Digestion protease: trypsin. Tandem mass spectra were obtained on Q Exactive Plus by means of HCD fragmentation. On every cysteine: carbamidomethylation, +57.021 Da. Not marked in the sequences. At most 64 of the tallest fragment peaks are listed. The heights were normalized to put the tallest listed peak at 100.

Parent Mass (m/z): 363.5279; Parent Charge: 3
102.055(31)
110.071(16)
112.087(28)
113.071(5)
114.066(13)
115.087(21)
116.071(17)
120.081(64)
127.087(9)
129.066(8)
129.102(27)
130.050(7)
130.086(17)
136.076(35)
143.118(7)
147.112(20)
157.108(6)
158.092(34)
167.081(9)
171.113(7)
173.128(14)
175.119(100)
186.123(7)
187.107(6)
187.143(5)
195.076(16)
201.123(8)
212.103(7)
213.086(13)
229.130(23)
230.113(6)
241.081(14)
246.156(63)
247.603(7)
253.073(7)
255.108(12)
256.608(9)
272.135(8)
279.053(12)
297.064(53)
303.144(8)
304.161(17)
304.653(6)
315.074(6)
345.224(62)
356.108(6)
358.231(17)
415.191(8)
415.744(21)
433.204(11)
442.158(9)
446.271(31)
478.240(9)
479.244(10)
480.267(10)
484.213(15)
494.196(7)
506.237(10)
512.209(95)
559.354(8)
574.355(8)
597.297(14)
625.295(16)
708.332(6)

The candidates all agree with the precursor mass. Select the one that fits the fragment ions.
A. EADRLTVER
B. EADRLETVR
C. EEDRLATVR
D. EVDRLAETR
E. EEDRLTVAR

Answer: E, EEDRLTVAR. Looking at matched b and y ions, we get 3 for A, 2 for B, 6 for C, 2 for D and 8 for E.

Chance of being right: 99%
Ion assignments: 102.055 is a1, 112.087 is imm R-NH3, 143.118 is int(VA-CO), 157.108 is y1-H2O, 158.092 is y1-NH3, 171.113 is int(VA), 173.128 is int(TV-CO), 175.119 is y1, 201.123 is int(TV), 229.130 is y2-NH3, 241.081 is b2-H2O, 246.156 is y2, 256.608 is b4-H2O^2, 272.135 is int(DR), 345.224 is y3, 356.108 is b3-H2O, 358.231 is y6^2, 415.744 is y7^2, 446.271 is y4, 480.267 is y8^2, 512.209 is b4-H2O, 559.354 is y5, 625.295 is b5-H2O